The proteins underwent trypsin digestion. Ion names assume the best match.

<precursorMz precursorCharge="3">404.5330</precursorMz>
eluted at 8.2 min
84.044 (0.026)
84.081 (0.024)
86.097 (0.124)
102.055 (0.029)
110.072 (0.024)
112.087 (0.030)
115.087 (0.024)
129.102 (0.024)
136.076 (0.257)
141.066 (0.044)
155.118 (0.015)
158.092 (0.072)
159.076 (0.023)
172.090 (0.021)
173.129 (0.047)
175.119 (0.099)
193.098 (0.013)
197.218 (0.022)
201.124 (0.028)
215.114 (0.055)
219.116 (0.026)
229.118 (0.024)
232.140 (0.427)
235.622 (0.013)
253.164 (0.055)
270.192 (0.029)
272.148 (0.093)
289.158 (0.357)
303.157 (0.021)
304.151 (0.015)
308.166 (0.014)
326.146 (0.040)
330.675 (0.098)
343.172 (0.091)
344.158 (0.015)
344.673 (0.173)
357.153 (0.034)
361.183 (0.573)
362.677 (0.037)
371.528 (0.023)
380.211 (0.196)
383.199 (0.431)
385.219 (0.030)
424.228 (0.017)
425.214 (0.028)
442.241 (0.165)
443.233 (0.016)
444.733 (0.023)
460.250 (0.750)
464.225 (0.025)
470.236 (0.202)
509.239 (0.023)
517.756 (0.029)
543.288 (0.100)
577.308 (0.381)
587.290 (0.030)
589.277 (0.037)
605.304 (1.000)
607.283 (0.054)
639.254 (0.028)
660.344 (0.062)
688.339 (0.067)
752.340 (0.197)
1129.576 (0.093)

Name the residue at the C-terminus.
R, arginine.

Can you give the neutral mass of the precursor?
Evaluating 3 × (m/z − 1.00728) gives 1210.577 Da.

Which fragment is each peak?
175.12 [y1+]; 232.14 [y2+]; 361.18 [y3+]; 460.25 [y4+]; 607.28 [y5+]; 304.15 [y5++]; 270.19 [b2+]; 385.22 [b3+]; 442.24 [b4+]; 605.30 [b5+]; 303.16 [b5++]; 752.34 [b6+]; 158.09 [y1-NH3+]; 215.11 [y2-NH3+]; 343.17 [y3-H2O+]; 344.16 [y3-NH3+]; 172.09 [y3-H2O++]; 543.29 [y5-CH4SO+]; 589.28 [y5-H2O+]; 272.15 [y5-CH4SO++]; 253.16 [b2-NH3+]; 424.23 [b4-H2O+]; 425.21 [b4-NH3+]; 587.29 [b5-H2O+]; 688.34 [b6-CH4SO+]; 577.31 [a5+]; 383.20 [parent-CH4SO+++]; 201.12 [internal-VE-CO]; 229.12 [internal-VE]; 84.04 [imm(E-H2O)]; 86.10 [imm(L/I)]; 102.06 [imm(E)]; 112.09 [imm(R-NH3)]; 136.08 [imm(Y)]

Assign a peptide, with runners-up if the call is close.
IRDGYM[Oxidation]VEGR (prob. 99%)

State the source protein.
Mitochondrial division protein 1 (SMACR_04795, A0A8S9A4C5), residues 634 to 643.